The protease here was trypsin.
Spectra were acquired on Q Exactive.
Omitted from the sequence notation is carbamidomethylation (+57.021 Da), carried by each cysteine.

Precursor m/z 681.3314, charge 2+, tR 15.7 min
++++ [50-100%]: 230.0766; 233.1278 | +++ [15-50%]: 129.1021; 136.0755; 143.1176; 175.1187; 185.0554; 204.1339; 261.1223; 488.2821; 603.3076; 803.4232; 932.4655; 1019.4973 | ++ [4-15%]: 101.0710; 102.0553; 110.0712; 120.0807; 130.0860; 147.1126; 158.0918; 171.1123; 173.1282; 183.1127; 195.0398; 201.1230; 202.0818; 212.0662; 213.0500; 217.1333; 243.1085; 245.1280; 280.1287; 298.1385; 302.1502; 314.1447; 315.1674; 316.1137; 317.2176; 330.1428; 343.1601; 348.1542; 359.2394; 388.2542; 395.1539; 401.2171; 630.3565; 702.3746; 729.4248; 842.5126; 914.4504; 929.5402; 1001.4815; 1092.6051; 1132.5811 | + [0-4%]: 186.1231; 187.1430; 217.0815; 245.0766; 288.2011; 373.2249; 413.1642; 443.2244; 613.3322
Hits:
- DNLSETVDEALR	99%
Modified residues: none; Chemical formula: C55H92N16O24; Theoretical neutral mass: 1360.6470 Da; Error: +0.9 ppm; Matched intensity: 54%; Bonds covered: 10 of 11; Specificity: one end was not made by the enzyme
Fragment assignments: E immonium 102.06 | y1-NH3 158.09 | int LS-CO 173.13 | y1 175.12 | int LS-H2O 183.11 | int LS 201.12 | a2 202.08 | b2-H2O 212.07 | b2-NH3 213.05 | int SE 217.08 | b2 230.08 | int DE 245.08 | y2 288.20 | a3 315.17 | int DEA 316.11 | b3 343.16 | y3 359.24 | b4-NH3 413.16 | y4 488.28 | y5 603.31 | y6 702.37 | y7 803.42 | y8-H2O 914.45 | y8 932.47 | y9-H2O 1001.48 | y9 1019.50 | y10 1132.58